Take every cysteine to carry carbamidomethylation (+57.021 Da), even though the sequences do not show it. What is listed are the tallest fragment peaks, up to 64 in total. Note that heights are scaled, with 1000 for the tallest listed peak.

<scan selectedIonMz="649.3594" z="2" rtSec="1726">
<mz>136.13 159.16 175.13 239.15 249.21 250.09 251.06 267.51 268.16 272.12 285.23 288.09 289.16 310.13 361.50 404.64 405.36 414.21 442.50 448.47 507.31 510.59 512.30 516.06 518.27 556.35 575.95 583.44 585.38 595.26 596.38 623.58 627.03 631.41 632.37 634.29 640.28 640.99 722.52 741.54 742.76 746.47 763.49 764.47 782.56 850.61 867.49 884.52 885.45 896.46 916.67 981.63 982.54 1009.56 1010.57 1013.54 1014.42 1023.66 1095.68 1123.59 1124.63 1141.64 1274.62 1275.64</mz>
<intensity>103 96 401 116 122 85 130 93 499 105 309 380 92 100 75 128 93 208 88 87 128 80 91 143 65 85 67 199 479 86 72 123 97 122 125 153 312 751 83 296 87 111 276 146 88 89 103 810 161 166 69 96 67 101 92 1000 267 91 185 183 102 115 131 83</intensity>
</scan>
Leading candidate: QRPGLVAQCLR
Chance of being right: 99%
Runners-up: nothing close
Mods: only the fixed ones | Mass error: -3.3 ppm | Matched intensity: 40% | Bonds covered: 8 of 10 | Source protein: E3 ubiquitin-protein ligase HECTD3 (HECTD3, Q5T447) | Residues: 451-461 | Species: Homo sapiens | Stretches of unproven order: G4-L5, V6-A7
Ions assigned: y1 +R at 175.13 | y2 +L at 288.09 | y6 at 746.47 | y8 +GL at 916.67 | y9 +P at 1013.54 | y9^2 at 507.31 | y10^2 +R at 585.38 | b2 +QR at 285.23 | b7 at 722.52 | b8 +Q at 850.61 | b10 +CL at 1123.59 | b2-NH3 at 268.16 | b6-NH3 at 634.29 | precursor-H2O^2 at 640.28 | y9 M+1 at 1014.42 | b10 M+1 at 1124.63

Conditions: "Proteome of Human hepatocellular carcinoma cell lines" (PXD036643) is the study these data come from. This sample is of Homo sapiens origin. Digest: trypsin. Spectra were acquired by HCD fragmentation; the instrument was Q Exactive HF. Expect fragment mass errors of up to 0.5 m/z.